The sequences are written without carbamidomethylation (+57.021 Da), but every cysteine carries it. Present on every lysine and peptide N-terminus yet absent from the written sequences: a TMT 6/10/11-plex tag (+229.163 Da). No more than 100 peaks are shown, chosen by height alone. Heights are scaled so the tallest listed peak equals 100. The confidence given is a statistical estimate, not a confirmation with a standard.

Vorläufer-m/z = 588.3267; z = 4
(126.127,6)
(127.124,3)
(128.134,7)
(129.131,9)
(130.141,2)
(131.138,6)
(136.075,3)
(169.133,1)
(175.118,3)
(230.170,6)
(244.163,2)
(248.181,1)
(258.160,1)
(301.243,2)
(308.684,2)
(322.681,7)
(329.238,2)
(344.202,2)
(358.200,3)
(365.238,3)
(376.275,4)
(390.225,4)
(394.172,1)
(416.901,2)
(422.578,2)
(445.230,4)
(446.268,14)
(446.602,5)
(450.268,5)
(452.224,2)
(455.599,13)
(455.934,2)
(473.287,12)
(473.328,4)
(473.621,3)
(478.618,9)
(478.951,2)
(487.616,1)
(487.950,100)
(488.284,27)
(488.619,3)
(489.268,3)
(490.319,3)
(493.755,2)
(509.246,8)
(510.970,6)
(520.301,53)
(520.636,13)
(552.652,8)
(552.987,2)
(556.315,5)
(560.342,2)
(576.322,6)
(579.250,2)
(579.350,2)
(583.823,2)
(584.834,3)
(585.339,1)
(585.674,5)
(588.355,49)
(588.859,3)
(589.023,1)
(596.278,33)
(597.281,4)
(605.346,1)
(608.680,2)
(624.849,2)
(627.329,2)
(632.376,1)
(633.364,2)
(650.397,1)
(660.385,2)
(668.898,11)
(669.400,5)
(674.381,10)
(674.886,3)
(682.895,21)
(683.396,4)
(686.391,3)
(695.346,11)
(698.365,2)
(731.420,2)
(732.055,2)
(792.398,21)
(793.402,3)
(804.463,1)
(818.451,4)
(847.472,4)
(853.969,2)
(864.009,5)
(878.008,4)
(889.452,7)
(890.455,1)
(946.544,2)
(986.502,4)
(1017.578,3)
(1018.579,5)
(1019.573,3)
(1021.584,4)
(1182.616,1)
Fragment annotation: [(126.127, "reporter"), (127.124, "reporter"), (128.134, "reporter"), (129.131, "reporter"), (130.141, "reporter"), (131.138, "reporter"), (136.075, "imm. Y"), (175.118, "y1"), (230.170, "cleaved tag"), (258.160, "b2 2+"), (322.681, "b3 2+"), (358.200, "b4 2+"), (390.225, "b8 3+"), (422.578, "b9 3+"), (445.230, "y9 2+"), (452.224, "y4"), (455.599, "b10 3+"), (455.934, "b10 3+ M+1"), (487.950, "b11 3+"), (488.284, "PVPPP internal"), (493.755, "y10 2+"), (509.246, "y5"), (520.301, "b12 3+"), (520.636, "b12 3+ M+1"), (552.652, "b13 3+"), (552.987, "b13 3+ M+1"), (576.322, "b8-NH3 2+"), (579.250, "y6-NH3"), (583.823, "precursor-H2O 4+"), (584.834, "b8 2+"), (585.339, "b8 2+ M+1"), (585.674, "b14 3+"), (596.278, "y6"), (597.281, "y6 M+1"), (624.849, "b9-NH3 2+"), (627.329, "b3-NH3"), (633.364, "b9 2+"), (650.397, "PSLRPV internal"), (674.381, "b10-NH3 2+"), (674.886, "b10-NH3 2+ M+1"), (682.895, "b10 2+"), (683.396, "b10 2+ M+1"), (695.346, "y7"), (698.365, "b4-NH3"), (731.420, "b11 2+"), (792.398, "y8"), (793.402, "y8 M+1"), (818.451, "y16 2+"), (853.969, "y17 2+"), (878.008, "b14 2+"), (889.452, "y9"), (890.455, "y9 M+1"), (986.502, "y10"), (1182.616, "y12")]
Assignment: REEAPSLRPVPPPVSGGGYR, 99%
Modifications: only the fixed ones
Formula: C101[13C]4H169N30[15N]O30
Monoisotopic mass: 2349.2756 Da
Error: +0.9 ppm
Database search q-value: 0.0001
Protein match: Fibrinogen beta chain (FGB, A0ABI7Z0Z5)
Taxon: Felis catus
Residues the ladder does not order: R1-E2, P5-R8, G17-Y19

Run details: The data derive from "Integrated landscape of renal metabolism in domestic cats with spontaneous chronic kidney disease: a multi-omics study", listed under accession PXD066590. The origin of the sample is Felis catus. Recorded for this sample: material: kidney medulla. The peptides come from proteins digested with trypsin. Acquisition was done on Orbitrap Fusion Lumos.